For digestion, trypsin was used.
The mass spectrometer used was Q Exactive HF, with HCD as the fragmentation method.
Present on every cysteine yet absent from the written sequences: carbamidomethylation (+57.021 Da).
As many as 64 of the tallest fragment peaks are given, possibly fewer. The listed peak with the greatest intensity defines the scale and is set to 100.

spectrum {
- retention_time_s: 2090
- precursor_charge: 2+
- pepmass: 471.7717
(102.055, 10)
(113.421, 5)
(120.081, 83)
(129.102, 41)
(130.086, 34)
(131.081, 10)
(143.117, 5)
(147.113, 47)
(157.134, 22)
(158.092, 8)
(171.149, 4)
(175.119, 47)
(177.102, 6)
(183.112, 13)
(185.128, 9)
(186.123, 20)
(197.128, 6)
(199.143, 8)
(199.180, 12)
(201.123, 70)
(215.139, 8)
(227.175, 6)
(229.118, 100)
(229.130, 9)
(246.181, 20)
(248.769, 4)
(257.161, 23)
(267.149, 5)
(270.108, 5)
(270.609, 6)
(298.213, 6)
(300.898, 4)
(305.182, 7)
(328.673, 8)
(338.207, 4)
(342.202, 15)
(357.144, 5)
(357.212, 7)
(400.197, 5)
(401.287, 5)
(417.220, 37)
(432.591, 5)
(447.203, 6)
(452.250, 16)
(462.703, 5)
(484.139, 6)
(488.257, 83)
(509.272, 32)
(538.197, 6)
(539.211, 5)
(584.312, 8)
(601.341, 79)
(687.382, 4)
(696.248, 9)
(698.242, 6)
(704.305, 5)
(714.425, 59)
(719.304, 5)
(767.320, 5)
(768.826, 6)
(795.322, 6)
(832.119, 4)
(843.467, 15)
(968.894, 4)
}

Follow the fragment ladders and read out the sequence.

Given a precursor m/z of 471.7717 and a charge of 2+, the neutral mass equals 941.529 Da.

y-ion series, C-terminus onward, starting at 19.018 (water plus a proton):
y1 175.119: +156.101 = R
y? 417.220: +242.101 = a gap consistent with N + Q
y? 488.257: +71.037 = A
y? 601.341: +113.084 = L/I
y? 714.425: +113.084 = L/I
y? 843.467: +129.042 = E
Gap from the last y ion to MH+: 99.07 = V

b ladder, read from the N-terminal end, beginning with a proton (1.007):
b2 229.118: +228.111 = a gap consistent with D + L/I, or E + V, or M + P
b3 342.202: +113.084 = L/I

Putting the steps together: VELLA[242.101]R. This is not a full sequence. Leu and Ile weigh the same, so both are written L.

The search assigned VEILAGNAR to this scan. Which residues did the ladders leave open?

Gap 242.101 -> GNA (242.102)
The peptide's calculated mass is 941.529 Da.

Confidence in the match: almost certain, 99%
Interpreted peaks: imm(E) 102.055, int LA-28 157.134, y1-17 158.092, y1 175.119, int LA 185.128, int IL-28 199.180, a2 201.123, int IL 227.175, b2 229.118, y2-17 229.130, int ILA 298.213, b3 342.202, y4-17 400.197, y4 417.220, y5 488.257, y6-17 584.312, y6 601.341, y7 714.425, y8 843.467